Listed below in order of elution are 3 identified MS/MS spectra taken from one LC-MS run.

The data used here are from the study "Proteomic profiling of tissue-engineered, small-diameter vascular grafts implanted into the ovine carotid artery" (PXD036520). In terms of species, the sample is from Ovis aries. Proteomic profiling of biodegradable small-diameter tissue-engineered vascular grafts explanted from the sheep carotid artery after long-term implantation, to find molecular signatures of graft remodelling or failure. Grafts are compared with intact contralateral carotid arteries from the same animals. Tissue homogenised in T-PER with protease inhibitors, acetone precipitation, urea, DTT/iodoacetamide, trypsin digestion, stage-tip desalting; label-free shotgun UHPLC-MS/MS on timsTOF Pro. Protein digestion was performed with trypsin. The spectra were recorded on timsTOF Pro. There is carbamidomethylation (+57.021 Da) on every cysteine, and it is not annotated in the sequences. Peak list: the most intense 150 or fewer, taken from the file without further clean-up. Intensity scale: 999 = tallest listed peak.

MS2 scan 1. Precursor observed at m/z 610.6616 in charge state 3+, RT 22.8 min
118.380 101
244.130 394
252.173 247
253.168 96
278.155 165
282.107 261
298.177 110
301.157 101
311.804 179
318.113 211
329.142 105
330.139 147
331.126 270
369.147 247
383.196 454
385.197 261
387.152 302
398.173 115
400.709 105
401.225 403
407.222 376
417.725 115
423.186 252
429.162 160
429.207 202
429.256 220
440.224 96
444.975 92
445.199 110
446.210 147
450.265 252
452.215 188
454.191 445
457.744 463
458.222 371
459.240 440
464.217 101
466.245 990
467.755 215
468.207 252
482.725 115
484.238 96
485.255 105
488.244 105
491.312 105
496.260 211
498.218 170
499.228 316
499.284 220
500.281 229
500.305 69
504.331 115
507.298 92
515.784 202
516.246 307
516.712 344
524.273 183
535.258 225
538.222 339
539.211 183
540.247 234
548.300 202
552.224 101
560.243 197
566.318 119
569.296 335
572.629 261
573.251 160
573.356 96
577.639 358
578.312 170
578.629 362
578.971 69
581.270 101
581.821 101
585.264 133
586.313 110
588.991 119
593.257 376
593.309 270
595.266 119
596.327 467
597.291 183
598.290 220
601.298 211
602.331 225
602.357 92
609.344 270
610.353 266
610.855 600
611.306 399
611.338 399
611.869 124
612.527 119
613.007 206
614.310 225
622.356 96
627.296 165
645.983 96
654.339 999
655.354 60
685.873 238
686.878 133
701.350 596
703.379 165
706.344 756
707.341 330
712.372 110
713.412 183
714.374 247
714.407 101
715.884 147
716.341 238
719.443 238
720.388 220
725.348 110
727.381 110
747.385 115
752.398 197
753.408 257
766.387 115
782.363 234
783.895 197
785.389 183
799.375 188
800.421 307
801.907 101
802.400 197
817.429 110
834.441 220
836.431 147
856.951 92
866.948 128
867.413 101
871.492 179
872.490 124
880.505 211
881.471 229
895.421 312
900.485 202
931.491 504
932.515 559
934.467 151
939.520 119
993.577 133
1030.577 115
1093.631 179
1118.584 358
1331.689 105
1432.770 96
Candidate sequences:
1. VKGDVDVSVPKIEGEMK (99%)
Explained intensity: 23%
Identified fragments:
- y2, 278.155
- GEM internal, 318.113
- b4-NH3, 383.196
- GDVD internal, 387.152
- b8^2+, 400.709
- y7^2+, 417.725
- y4-H2O, 446.210
- y8-NH3^2+, 457.744
- y4, 464.217
- y8^2+, 466.245
- b5, 499.284
- y9^2+, 515.784
- y16^3+, 577.639
- y5, 593.257
- b6-NH3, 597.291
- b6, 614.310
- b14-H2O^2+, 703.379
- y6, 706.344
- y6 isotope, 707.341
- y13^2+, 715.884
- b8, 800.421
- y15^2+, 801.907
- y7-NH3, 817.429
- y7, 834.441
- y16-H2O^2+, 856.951
- b9-H2O, 881.471
- y8, 931.491
- y9, 1030.577
- y12, 1331.689

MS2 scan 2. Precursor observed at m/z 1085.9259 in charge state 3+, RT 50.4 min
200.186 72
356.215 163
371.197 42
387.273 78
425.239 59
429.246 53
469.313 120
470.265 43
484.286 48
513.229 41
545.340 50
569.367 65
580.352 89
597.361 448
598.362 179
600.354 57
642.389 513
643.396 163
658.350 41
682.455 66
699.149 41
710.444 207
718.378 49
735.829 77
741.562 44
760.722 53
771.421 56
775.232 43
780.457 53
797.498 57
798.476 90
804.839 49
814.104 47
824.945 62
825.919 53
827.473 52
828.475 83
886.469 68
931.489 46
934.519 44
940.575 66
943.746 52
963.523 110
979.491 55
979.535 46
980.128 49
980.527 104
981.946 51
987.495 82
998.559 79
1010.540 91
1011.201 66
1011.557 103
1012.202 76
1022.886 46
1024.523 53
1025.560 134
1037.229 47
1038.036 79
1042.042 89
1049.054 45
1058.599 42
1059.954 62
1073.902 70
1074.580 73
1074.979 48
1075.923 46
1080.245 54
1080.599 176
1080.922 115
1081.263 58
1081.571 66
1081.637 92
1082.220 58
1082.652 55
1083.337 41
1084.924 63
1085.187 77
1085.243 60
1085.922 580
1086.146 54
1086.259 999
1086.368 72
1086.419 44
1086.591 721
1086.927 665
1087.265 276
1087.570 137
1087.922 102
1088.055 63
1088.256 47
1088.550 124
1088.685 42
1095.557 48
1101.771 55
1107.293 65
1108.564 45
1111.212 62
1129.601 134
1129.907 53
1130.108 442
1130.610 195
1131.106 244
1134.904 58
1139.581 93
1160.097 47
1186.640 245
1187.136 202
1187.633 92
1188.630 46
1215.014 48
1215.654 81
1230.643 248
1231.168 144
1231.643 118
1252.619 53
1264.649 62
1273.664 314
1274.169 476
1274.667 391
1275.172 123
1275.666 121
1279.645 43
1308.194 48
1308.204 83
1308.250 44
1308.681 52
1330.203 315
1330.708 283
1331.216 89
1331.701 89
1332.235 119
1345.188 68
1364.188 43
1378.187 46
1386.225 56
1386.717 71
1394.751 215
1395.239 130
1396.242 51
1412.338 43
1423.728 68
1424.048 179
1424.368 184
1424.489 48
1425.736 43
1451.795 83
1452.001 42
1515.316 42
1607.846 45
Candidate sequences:
1. LLELQLSSNPLGDAGVHVLCQALGQPGTVLR (90%)
Explained intensity: 49%
Identified fragments:
- b3, 356.215
- y3, 387.273
- y5, 545.340
- a5, 569.367
- b5, 597.361
- b5 isotope, 598.362
- y6, 642.389
- y6 isotope, 643.396
- b6, 710.444
- b7-NH3, 780.457
- y15^2+, 824.945
- y8, 827.473
- y9, 940.575
- b9-H2O, 980.527
- y19-NH3^2+, 987.495
- b9, 998.559
- y20^2+, 1024.523
- precursor-NH3^3+, 1080.245
- precursor^3+, 1085.922
- precursor^3+ isotope, 1086.259
- precursor^3+ 2nd isotope, 1086.591
- precursor^3+ 3rd isotope, 1086.927
- y22^2+, 1129.601
- y23^2+, 1186.640
- y23^2+ isotope, 1187.136
- y23^2+ 2nd isotope, 1187.633
- y25-H2O^2+, 1264.649
- y25^2+, 1273.664
- y25^2+ isotope, 1274.169
- y25^2+ 2nd isotope, 1274.667
- y25^2+ 3rd isotope, 1275.172
- y26^2+, 1330.203
- y26^2+ isotope, 1330.708
- y26^2+ 2nd isotope, 1331.216
- y13-H2O, 1394.751
- b14, 1451.795
- y29^2+, 1515.316
- b16, 1607.846

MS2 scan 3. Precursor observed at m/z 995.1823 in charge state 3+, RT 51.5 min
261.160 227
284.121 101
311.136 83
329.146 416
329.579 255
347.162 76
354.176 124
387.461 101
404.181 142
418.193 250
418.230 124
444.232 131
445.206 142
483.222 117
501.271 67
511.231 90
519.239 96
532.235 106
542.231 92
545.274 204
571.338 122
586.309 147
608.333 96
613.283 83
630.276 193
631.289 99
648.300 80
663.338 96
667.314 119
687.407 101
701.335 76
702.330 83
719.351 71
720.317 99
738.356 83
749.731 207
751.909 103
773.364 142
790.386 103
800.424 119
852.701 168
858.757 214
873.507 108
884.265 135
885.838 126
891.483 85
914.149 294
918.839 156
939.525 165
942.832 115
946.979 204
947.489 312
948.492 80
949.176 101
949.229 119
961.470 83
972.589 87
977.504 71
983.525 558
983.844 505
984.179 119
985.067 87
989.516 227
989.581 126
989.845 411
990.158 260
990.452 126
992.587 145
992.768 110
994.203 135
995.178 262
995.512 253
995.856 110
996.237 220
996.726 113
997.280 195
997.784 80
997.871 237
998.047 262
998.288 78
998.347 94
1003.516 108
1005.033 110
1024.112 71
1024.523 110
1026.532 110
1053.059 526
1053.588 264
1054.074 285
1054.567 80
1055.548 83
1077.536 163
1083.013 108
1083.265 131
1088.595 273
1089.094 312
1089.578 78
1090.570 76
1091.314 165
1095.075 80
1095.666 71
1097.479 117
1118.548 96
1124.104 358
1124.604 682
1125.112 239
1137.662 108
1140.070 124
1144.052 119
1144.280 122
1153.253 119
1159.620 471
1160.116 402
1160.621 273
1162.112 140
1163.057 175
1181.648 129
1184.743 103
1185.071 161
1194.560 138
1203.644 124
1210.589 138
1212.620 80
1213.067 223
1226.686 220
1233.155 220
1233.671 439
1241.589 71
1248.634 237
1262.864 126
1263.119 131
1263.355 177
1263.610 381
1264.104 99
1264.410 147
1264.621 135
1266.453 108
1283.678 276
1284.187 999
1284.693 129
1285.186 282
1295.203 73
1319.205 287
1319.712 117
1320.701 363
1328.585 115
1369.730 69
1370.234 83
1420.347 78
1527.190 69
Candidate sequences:
1. GSTTATFAAAVLYVENERWDGVPFILR (90%)
Explained intensity: 29%
Identified fragments:
- b4-H2O, 329.146
- b4, 347.162
- b5, 418.193
- b6, 519.239
- b7-H2O, 648.300
- b8-H2O, 719.351
- b9-H2O, 790.386
- y15^2+, 946.979
- y15^2+ isotope, 947.489
- precursor-NH3^3+, 989.516
- precursor-NH3^3+ isotope, 989.845
- precursor^3+, 995.178
- precursor^3+ isotope, 995.512
- y16^2+, 1003.516
- y17^2+, 1053.059
- b20-H2O^2+, 1083.013
- y18^2+, 1088.595
- y18^2+ isotope, 1089.094
- y19^2+, 1124.104
- y19^2+ isotope, 1124.604
- y19^2+ 2nd isotope, 1125.112
- y20^2+, 1159.620
- y20^2+ isotope, 1160.116
- y20^2+ 2nd isotope, 1160.621
- y21^2+, 1233.155
- y22^2+, 1283.678
- y23^2+, 1319.205
- y23^2+ isotope, 1319.712
- y24^2+, 1369.730
- y24^2+ isotope, 1370.234